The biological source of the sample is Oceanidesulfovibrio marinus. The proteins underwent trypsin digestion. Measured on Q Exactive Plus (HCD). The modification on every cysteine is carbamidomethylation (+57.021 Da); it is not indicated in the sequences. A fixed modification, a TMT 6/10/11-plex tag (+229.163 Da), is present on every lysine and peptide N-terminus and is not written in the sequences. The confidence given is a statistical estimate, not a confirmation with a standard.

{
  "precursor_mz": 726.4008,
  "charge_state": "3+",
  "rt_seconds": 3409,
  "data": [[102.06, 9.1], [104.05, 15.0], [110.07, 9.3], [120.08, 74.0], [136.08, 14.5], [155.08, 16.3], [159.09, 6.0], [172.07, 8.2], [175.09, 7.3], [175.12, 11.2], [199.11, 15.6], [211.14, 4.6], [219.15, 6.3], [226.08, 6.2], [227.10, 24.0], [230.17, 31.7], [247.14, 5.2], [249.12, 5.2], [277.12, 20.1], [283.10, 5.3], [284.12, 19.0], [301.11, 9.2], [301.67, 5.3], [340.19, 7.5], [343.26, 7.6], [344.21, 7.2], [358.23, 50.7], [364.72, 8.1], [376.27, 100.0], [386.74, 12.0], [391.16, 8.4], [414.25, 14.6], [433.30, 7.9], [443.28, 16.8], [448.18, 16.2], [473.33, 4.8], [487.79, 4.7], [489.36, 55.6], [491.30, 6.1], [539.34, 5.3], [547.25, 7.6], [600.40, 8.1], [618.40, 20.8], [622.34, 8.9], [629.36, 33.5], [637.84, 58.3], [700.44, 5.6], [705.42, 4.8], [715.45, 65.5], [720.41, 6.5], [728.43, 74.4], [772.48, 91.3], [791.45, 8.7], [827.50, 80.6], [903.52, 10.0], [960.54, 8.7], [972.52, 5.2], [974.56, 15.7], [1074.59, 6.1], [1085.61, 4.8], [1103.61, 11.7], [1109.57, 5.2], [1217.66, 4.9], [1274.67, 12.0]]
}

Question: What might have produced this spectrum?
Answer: NVWVVFENGMGPELK (0.99)

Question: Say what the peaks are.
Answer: {"y(1)": 376.27, "y(2)": 489.36, "y(3)": 618.40, "y(4)": 715.45, "y(4)++": 358.23, "y(5)": 772.48, "y(5)++": 386.74, "y(6)": 903.52, "y(7)": 960.54, "y(8)": 1074.59, "b(1)": 344.21, "b(2)": 443.28, "b(3)": 629.36, "b(4)": 728.43, "b(5)": 827.50, "b(6)": 974.56, "b(7)": 1103.61, "b(8)": 1217.66, "b(9)": 1274.67, "y(3)-H2O": 600.40, "b(7)-H2O": 1085.61, "a(4)": 700.44, "internal-GP": 155.08, "internal-NG": 172.07, "internal-PE-CO": 199.11, "internal-VF-CO": 219.15, "internal-PE": 227.10, "internal-VF": 247.14, "internal-FE-CO": 249.12, "internal-FE": 277.12, "internal-ENG-H2O": 283.10, "internal-GPE": 284.12, "internal-ENG": 301.11, "internal-PEL": 340.19, "internal-FEN": 391.16, "internal-FENG": 448.18, "imm(E)": 102.06, "imm(M)": 104.05, "imm(F)": 120.08, "imm(W)": 159.09, "intact tag": 230.17}

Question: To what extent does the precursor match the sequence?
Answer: Computed m/z 726.3992, giving +2.3 ppm error.